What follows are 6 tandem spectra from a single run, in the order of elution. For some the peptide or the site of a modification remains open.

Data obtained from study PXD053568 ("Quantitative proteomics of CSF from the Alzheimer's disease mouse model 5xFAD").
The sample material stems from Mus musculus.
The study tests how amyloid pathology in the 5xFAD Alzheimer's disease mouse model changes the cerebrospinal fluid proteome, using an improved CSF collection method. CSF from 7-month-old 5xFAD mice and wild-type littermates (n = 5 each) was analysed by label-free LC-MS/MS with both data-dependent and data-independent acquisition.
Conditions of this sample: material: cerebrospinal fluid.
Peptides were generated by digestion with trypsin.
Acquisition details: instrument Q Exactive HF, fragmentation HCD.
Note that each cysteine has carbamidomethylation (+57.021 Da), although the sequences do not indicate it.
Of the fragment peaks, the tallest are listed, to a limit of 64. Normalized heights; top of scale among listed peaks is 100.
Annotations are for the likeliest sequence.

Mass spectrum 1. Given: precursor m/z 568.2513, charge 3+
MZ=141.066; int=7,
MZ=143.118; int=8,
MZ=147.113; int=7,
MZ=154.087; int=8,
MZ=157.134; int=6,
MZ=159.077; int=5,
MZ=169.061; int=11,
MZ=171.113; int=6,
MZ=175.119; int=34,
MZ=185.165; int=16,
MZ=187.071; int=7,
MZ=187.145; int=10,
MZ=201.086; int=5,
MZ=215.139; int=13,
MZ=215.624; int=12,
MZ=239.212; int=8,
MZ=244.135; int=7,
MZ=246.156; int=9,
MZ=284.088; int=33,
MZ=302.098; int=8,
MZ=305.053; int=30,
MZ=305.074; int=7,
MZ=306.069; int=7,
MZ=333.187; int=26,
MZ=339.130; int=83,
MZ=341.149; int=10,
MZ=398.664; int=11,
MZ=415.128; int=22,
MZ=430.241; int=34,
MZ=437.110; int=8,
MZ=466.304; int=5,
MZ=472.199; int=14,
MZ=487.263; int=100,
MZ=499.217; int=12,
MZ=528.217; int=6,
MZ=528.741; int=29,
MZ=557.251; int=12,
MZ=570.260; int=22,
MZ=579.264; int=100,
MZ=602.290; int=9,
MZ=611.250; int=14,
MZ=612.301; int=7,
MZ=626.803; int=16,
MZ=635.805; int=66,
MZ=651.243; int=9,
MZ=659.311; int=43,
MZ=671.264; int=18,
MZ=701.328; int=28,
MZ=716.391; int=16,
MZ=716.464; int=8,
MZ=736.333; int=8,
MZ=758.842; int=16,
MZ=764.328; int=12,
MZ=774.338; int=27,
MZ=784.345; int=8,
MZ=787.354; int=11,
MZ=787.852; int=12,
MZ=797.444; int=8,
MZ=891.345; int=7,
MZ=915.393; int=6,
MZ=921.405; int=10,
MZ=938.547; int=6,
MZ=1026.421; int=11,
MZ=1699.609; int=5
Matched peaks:
* 175.119 = y1+ +R
* 246.156 = y2+ +A
* 333.187 = y3+ +S
* 430.241 = y4+ +P
* 215.624 = y4++
* 487.263 = y5+ +G
* 244.135 = y5++
* 602.290 = y6+ +D
* 659.311 = y7+ +G
* 398.664 = y8++ +D(+21.98)
* 472.199 = y9++ +F
* 528.741 = y10++ +L
* 579.264 = y11++ +T
* 635.805 = y12++ +L
* 701.328 = y13++ +M
* 758.842 = y14++ +D
* 787.354 = y15++ +G
* 187.071 = b2+ +EG
* 302.098 = b3+ +D
* 570.260 = y11-H2O++
* 626.803 = y12-H2O++
* 169.061 = b2-H2O+
* 284.088 = b3-H2O+
* 415.128 = b4-H2O+
* 528.217 = b5-H2O+
* 1026.421 = b9-H2O+
* 159.077 = a2+
* 187.145 = int. LT-CO
* 215.139 = int. LT
* 499.217 = int. TLFD(+21.98)
* 787.852 = y15++ M+1
Peptide: EGDMLTLFDGDGPSAR with a sodium ion in place of a proton (+21.982 Da); the site is not settled (fairly high, 90%)

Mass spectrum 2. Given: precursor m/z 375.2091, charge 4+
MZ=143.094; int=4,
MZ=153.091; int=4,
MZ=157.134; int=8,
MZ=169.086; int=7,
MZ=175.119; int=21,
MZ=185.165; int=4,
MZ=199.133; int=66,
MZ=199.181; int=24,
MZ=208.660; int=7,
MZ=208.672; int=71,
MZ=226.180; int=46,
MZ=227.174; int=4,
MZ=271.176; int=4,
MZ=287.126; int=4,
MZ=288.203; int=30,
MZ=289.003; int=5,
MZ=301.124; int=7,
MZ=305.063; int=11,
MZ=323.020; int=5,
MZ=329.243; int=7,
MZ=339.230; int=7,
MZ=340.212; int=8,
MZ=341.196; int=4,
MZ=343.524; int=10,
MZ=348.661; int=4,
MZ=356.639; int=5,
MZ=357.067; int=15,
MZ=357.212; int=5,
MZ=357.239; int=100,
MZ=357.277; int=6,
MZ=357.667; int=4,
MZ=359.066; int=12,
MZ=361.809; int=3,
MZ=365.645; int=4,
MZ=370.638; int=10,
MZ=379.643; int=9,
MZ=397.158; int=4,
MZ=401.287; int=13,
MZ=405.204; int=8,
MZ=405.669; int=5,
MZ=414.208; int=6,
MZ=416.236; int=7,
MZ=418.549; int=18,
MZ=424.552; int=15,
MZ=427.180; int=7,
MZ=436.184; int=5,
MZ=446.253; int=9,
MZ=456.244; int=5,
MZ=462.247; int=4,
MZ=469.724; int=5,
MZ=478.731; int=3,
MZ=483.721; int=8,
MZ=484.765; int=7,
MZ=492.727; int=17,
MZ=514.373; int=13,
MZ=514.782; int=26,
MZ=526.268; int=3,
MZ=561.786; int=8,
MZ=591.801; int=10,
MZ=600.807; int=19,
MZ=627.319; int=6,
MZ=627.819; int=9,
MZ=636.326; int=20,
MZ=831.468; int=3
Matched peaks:
* 175.119 = y1+ +R
* 288.203 = y2+ +L
* 401.287 = y3+ +L
* 514.373 = y4+ +L
* 446.253 = y7++ +PIE(+37.95)
* 514.782 = y8++ +H
* 343.524 = y8+++
* 600.807 = y10++ +GD
* 636.326 = y11++ +A
* 424.552 = y11+++
* 462.247 = y12+++ +L
* 227.174 = b2+ +LL
* 492.727 = b9++
* 271.176 = y2-NH3+
* 591.801 = y10-H2O++
* 627.319 = y11-H2O++
* 483.721 = b9-H2O++
* 199.181 = a2+
* 627.819 = y11-H2O++ M+1
Peptide: LLAGDHPIELLLR plus a calcium ion in place of two protons (+37.947 Da), site not determined (fairly high, 90%)

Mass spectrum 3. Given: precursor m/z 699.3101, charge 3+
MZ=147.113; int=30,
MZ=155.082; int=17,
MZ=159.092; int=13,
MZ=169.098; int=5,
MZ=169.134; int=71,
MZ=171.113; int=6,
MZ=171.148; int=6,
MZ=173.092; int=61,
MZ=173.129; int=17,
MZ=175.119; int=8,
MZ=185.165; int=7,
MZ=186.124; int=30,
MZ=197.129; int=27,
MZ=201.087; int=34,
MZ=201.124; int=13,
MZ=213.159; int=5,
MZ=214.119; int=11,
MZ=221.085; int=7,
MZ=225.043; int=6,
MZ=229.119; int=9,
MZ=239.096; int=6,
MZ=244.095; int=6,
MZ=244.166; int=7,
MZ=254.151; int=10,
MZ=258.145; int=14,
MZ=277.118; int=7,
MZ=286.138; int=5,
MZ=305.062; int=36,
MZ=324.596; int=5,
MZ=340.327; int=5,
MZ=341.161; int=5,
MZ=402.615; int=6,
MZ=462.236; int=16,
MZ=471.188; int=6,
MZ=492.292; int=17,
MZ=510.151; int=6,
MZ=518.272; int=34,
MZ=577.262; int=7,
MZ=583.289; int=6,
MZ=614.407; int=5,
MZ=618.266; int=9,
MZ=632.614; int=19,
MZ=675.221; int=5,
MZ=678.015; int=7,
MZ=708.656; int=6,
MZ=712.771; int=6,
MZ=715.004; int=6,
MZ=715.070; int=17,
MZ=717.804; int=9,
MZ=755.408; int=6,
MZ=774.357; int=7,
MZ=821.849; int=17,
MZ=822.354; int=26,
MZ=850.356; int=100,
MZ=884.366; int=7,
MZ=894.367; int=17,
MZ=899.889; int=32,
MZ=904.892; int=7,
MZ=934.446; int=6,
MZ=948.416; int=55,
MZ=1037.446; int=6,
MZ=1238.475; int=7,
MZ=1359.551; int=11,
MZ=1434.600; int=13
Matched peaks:
* 147.113 = y1+ +K
* 462.236 = y3+ +WE
* 577.262 = y4+ +D
* 894.367 = y7+ +GME
* 1359.551 = y11+
* 821.849 = y13++ +PW
* 850.356 = y14++ +G
* 899.889 = y15++ +V
* 948.416 = y16++ +P
* 632.614 = y16+++
* 201.087 = b2+ +AE
* 258.145 = y2-H2O+
* 934.446 = b9-H2O+
* 173.092 = a2+
* 155.082 = int. GP
* 169.134 = int. PV-CO
* 197.129 = int. PV
* 254.151 = int. PVG
* 341.161 = int. GPW
* 159.092 = imm. W
* 822.354 = y13++ M+1
Peptide: AEPVGPWSQVEGMEDWEK plus a sodium ion in place of a proton (+21.982 Da), site not determined (fairly high, 90%)

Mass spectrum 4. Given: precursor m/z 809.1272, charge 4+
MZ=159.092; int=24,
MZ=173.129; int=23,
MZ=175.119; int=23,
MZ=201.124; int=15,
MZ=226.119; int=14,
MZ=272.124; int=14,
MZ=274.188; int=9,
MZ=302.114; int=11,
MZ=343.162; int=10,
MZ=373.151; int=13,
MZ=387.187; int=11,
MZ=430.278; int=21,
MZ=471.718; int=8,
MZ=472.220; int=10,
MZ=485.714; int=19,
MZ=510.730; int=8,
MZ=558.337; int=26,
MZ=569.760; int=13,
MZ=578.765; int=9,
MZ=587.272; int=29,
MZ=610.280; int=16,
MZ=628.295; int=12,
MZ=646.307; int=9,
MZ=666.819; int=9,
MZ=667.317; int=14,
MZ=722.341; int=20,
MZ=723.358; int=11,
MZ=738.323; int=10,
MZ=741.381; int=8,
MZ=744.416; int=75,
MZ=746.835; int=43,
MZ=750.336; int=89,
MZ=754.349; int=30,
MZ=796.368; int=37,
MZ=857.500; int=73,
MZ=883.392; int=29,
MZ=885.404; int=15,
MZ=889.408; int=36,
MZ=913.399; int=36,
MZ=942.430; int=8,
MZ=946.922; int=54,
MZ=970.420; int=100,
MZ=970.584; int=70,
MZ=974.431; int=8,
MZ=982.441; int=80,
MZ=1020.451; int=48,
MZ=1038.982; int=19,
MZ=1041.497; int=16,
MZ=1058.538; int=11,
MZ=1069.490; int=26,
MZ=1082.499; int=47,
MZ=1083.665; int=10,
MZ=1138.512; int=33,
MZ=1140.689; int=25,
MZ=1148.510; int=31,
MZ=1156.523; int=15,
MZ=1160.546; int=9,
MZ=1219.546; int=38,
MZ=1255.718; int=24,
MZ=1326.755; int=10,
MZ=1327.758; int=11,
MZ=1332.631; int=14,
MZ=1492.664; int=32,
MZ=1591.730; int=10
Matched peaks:
* 175.119 = y1+ +R
* 667.317 = y5+
* 754.349 = y6+ +S
* 883.392 = y7+ +E
* 1020.451 = y8+ +H
* 510.730 = y8++
* 1148.510 = y9+ +Q
* 1219.546 = y10+ +A
* 610.280 = y10++
* 1332.631 = y11+ +L
* 666.819 = y11++
* 1492.664 = y12+ +C
* 746.835 = y12++
* 1591.730 = y13+ +V
* 796.368 = y13++
* 889.408 = y14++ +W
* 946.922 = y15++ +D
* 982.441 = y16++ +A
* 1038.982 = y17++ +L
* 1082.499 = y18++ +S
* 1160.546 = y20++ +GV
* 587.272 = b6+
* 750.336 = b7+ +Y
* 913.399 = b8+ +Y
* 970.420 = b9+ +G
* 485.714 = b9++
* 1069.490 = b10+ +V
* 1156.523 = b11+ +S
* 578.765 = b11++
* 738.323 = y12-NH3++
* 1138.512 = b11-H2O+
* 569.760 = b11-H2O++
* 722.341 = a7+
* 885.404 = a8+
* 942.430 = a9+
* 1041.497 = a10+
* 173.129 = int. SL-CO
* 201.124 = int. SL
* 302.114 = int. DW
* 373.151 = int. ADW
* 387.187 = int. SLAD
* 472.220 = int. ADWV
* 159.092 = imm. W
Peptide: RNGMAGYYGVSLADWVCLAQHESNYNTR with an M+1 precursor (high, 99%)

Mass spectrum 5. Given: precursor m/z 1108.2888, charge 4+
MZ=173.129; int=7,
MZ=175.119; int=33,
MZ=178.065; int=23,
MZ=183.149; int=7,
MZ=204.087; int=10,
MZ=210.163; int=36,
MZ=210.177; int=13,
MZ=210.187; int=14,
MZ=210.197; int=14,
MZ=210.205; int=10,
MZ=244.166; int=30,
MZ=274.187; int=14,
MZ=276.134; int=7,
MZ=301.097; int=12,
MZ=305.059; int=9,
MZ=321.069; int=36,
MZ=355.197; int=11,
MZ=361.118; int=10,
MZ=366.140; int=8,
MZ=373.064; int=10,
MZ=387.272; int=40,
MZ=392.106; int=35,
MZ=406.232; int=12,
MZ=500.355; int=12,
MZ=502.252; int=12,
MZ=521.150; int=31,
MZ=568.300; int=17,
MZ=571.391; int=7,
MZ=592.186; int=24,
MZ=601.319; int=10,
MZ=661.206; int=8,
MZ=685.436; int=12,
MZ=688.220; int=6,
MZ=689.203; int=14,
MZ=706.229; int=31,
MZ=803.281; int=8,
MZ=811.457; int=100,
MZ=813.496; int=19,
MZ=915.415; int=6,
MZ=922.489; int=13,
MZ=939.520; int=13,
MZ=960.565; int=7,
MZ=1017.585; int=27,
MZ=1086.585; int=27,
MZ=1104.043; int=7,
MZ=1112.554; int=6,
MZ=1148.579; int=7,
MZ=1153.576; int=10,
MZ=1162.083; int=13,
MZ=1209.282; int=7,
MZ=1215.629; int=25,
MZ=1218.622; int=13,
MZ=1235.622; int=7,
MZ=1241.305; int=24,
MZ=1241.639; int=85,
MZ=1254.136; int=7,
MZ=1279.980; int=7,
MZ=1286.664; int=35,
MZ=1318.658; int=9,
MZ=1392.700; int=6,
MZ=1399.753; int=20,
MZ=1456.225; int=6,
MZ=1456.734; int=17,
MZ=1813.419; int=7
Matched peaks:
* 1813.419 = y31++
* 1209.282 = y31+++
* 321.069 = b2+ +CC
* 392.106 = b3+ +A
* 521.150 = b4+ +E
* 592.186 = b5+ +A
* 706.229 = b6+ +N
* 803.281 = b7+ +P
* 688.220 = b6-H2O+
* 689.203 = b6-NH3+
* 355.197 = int. EPK
* 361.118 = int. CAE
* 568.300 = int. PLVEE
Peptide: CCAEANPPACYGTVLAEFQPLVEEPKNLVKTNCDLYEK with an M+2 precursor (low, 50%) or none of these (low, 50%)

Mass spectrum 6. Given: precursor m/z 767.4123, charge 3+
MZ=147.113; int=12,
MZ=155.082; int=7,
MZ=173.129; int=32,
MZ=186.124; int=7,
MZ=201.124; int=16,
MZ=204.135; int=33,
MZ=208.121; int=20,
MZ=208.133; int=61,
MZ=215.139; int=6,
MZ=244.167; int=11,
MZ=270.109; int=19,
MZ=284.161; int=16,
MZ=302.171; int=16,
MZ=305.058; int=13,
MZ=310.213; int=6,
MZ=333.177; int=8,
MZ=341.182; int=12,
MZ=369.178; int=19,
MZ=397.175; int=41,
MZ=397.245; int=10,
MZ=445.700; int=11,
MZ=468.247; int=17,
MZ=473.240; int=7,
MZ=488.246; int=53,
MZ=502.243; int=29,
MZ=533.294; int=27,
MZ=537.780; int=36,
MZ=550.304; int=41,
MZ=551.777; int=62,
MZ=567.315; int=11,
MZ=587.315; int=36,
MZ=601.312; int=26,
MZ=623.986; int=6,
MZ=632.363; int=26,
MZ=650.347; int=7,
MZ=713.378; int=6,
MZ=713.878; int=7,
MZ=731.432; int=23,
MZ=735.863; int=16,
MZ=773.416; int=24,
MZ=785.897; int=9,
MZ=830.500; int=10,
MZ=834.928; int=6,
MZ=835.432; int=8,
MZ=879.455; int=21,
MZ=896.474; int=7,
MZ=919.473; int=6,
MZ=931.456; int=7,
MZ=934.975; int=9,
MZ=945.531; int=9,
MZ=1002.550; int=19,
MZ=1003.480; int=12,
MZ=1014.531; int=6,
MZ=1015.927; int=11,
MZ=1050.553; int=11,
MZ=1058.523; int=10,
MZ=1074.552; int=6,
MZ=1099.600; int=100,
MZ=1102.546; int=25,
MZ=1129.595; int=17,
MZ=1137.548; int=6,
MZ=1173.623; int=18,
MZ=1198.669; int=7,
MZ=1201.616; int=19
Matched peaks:
* 147.113 = y1+ +K
* 204.135 = y2+ +G
* 333.177 = y3+ +E
* 533.294 = y5+ +SL
* 632.363 = y6+ +V
* 731.432 = y7+ +V
* 830.500 = y8+ +V
* 945.531 = y9+ +D
* 1002.550 = y10+ +G
* 1099.600 = y11+ +P
* 550.304 = y11++
* 1198.669 = y12+ +V
* 879.455 = y17++
* 1050.553 = y20++ +TIQ
* 201.124 = b2+ +SL
* 302.171 = b3+ +T
* 1003.480 = b9+
* 1201.616 = b11+ +VV
* 186.124 = y2-H2O+
* 934.975 = y18-NH3++
* 284.161 = b3-H2O+
* 397.245 = b4-H2O+
* 173.129 = a2+
* 1173.623 = a11+
* 155.082 = int. PG
* 215.139 = int. LT
* 270.109 = int. PGD
* 310.213 = int. PIV
* 369.178 = int. VPGD
* 468.247 = int. PGDVV
* 567.315 = int. PGDVVV
Peptide: SLTIQPDPIVVPGDVVVSLEGK with a potassium ion in place of a proton (+37.956 Da); the site is not settled (fairly high, 90%)